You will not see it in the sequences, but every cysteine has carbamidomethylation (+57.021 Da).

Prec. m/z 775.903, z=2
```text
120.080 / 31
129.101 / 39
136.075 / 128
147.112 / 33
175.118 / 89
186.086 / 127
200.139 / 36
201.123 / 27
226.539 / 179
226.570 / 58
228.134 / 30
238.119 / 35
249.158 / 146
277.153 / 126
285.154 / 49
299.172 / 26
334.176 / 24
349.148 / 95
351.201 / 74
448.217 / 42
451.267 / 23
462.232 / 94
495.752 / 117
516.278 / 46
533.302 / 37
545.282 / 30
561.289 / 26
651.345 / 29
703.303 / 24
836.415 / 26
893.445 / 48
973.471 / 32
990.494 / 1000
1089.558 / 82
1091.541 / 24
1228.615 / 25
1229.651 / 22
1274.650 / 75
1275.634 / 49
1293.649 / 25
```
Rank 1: LYGQVPGGQAEYLR
Conf.: 99%
Mods: none
Monoisotopic mass: 1549.7889 Da
Intensity explained: 76%
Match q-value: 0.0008
Residues whose order the peaks leave open: L1-Y2, G8-Q9, A10-E11, Y12-L13
Explained peaks: 136.08: imm(Y); 175.12: y1; 186.09: internal GQ; 200.14: internal QV-CO; 228.13: internal QV; 249.16: a2; 277.15: b2; 285.15: internal GQV; 334.18: b3; 349.15: internal YGQ; 448.22: internal YGQV; 451.27: y3; 462.23: b4; 495.75: y9++; 545.28: y10++; 651.35: y5; 836.42: y7; 893.45: y8; 973.47: y9-NH3; 990.49: y9; 1089.56: y10; 1274.65: y12

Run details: Sample details: material: tomb wall material. For digestion, trypsin was used. Mass spectrometer used: Orbitrap Exploris 480.